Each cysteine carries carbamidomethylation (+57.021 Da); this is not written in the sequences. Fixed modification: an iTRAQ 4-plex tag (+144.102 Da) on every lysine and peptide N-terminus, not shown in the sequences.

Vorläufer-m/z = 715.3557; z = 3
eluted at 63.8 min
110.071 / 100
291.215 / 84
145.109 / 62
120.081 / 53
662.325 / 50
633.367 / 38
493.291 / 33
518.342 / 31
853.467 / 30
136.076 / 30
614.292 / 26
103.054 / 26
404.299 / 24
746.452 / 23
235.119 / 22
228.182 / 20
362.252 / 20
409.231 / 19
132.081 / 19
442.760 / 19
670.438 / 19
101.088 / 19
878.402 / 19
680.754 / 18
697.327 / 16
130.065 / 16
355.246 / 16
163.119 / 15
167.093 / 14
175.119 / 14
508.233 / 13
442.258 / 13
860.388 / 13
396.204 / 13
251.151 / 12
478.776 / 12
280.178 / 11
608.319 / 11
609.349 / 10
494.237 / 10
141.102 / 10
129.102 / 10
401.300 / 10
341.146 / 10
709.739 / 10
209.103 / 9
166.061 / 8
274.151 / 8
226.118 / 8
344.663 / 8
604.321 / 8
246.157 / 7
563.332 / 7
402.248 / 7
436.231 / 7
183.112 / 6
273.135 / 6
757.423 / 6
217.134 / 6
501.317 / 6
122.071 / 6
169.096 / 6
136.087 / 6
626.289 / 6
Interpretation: EPQDTYHYLPFSLPHR
Match probability: 0.99
Calculated monoisotopic mass: 2143.0609 Da
Matched intensity: 36%
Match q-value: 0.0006
Protein match: Clusterin (CLU, P10909)
Organism: Homo sapiens
Precursor neutral mass: 2143.045 Da
Peak annotations:
175.119: y1 +R
409.231: y3 +PH
609.349: y5 +SL
853.467: y7 +PF
274.151: b1 +E
614.292: b4 +PQD
878.402: b6 +TY
508.233: b7++ +H
697.327: b5-H2O
860.388: b6-H2O
246.157: a1
341.146: PQD internal
110.071: H immonium
120.081: F immonium
136.076: Y immonium
145.109: whole tag

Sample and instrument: In terms of species, the sample is from Homo sapiens. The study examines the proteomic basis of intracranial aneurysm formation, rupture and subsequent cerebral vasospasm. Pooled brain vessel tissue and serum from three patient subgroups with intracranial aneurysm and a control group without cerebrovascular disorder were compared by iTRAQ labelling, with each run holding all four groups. The sample: material: brain vessel tissue; groups in itraq mix: control and three intracranial aneurysm subgroups (pooled). The enzyme used for digestion was trypsin. Recorded with HCD fragmentation (instrument: LTQ Orbitrap).